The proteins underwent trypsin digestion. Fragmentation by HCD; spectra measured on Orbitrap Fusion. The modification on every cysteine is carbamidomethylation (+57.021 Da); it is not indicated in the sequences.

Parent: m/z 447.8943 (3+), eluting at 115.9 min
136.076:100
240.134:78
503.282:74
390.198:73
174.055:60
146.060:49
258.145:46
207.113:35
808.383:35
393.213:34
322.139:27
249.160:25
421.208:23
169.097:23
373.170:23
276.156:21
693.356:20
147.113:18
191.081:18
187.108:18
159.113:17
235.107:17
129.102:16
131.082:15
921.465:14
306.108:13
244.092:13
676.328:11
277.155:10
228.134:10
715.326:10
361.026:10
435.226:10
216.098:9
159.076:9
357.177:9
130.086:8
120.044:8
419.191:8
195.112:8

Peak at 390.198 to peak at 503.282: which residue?
The gap equals 113.084 and corresponds to leucine or isoleucine (L/I), which has a residue mass of 113.084.

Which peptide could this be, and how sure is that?
VSAYIDW(kyn)INEK
How sure: fairly high

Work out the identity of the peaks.
147.11 [y1 +K], 276.16 [y2 +E], 390.20 [y3 +N], 503.28 [y4 +I], 693.36 [y5 +W(kyn)], 808.38 [y6 +D], 921.47 [y7 +I], 187.11 [b2 +VS], 258.15 [b3 +A], 421.21 [b4 +Y], 129.10 [y1-18], 130.09 [y1-17], 373.17 [y3-17], 676.33 [y5-17], 169.10 [b2-18], 240.13 [b3-18], 159.11 [a2], 393.21 [a4], 131.08 [int. SA-28], 159.08 [int. SA], 207.11 [int. AY-28], 216.10 [int. NE-28], 228.13 [int. IN], 235.11 [int. AY], 244.09 [int. NE], 249.16 [int. YI-28], 277.16 [int. YI], 306.11 [int. DW(kyn)], 322.14 [int. SAY], 357.18 [int. INE], 419.19 [int. IDW(kyn)], 435.23 [int. SAYI], 136.08 [immonium Y]

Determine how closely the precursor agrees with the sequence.
theoretical_mz=447.8944; error=-0.1 ppm.

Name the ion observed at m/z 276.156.
The ion y2 gives the peak at m/z 276.156; it corresponds to the last 2 residues (EK), charge 1+.

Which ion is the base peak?
The ion immonium Y gives the peak at m/z 136.076; it corresponds to the immonium ion of tyrosine.

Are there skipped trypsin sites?
None present.